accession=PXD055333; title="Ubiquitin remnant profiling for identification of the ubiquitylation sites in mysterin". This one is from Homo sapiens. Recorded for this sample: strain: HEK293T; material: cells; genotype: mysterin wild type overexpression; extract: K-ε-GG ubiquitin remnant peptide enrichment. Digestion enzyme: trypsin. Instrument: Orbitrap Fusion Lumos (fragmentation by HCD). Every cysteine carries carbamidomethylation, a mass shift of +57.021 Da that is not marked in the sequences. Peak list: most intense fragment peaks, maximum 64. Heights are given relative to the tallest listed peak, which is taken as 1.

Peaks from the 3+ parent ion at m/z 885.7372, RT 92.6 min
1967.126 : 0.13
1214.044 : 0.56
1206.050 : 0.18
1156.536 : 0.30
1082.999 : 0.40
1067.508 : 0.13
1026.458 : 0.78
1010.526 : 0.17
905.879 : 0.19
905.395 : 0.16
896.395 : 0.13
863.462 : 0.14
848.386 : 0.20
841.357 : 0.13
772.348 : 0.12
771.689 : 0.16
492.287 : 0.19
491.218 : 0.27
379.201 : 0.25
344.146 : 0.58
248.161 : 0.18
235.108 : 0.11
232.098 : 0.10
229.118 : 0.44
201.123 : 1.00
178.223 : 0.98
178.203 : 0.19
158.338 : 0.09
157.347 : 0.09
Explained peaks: 248.161 -> y2 +TK; 379.201 -> y3 +M; 492.287 -> y4 +I; 863.462 -> y7 +LEE; 1010.526 -> y8 +F; 905.395 -> y14 2+; 1026.458 -> y15 2+ +K[+114.0429]; 1082.999 -> y16 2+ +L; 1156.536 -> y17 2+ +F; 1214.044 -> y18 2+ +D; 229.118 -> b2 +DI; 344.146 -> b3 +D; 491.218 -> b4 +F; 896.395 -> y14-H2O 2+; 201.123 -> a2
Match: DIDFLK[+114.0429]EEEHDCFLEEIMTK
Chance of being right: 99%
Not ruled out: n/a
PTMs: a diglycine remnant of ubiquitin on K6
Chemical formula: C115H175N27O41S2
Monoisotopic mass: 2654.1880 Da
Mass error: +0.7 ppm
Explained intensity: 67%
From protein: Inosine-5'-monophosphate dehydrogenase 2 (IMPDH2, P12268)
Order not fixed by the main ion series: D1-I2, E7-C12, L14-E16, T19-K20